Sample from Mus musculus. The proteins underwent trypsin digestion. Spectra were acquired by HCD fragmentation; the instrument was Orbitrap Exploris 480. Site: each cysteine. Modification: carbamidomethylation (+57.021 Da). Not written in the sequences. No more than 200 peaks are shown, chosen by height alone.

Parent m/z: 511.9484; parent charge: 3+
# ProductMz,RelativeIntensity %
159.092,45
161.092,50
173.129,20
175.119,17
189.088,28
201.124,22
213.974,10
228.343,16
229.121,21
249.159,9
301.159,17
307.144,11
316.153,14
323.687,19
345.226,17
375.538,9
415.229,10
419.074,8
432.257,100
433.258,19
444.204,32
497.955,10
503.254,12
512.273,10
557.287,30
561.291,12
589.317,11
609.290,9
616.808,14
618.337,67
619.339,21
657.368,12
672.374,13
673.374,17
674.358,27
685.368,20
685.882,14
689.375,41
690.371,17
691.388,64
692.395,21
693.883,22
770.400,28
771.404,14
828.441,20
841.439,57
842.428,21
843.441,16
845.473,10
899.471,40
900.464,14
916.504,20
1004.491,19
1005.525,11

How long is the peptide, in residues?
The peptide is 13 residues long.

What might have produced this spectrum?
FGERALK(carb)AWSVAR
ID confidence: 90%
Lower-ranked matches: nothing close

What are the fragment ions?
- 175.119: y1
- 345.226: y3
- 432.257: y4
- 618.337: y5
- 689.375: y6
- 693.883: y12^2
- 674.358: b6
- 845.473: b7
- 916.504: b8
- 415.229: y4-NH3
- 301.159: y5-NH3^2
- 685.368: y12-NH3^2
- 828.441: b7-NH3
- 899.471: b8-NH3
- 159.092: immonium W
- 433.258: y4 M+1
- 619.339: y5 M+1

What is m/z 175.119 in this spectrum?
Identity of m/z 175.119: y1 - the last residue (R), charge 1+.

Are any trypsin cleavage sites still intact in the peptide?
1 altogether: after R4.

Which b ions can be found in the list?
b6, b7 and b8.

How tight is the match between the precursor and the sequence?
Against the calculated m/z of 511.9477, the error is +1.4 ppm.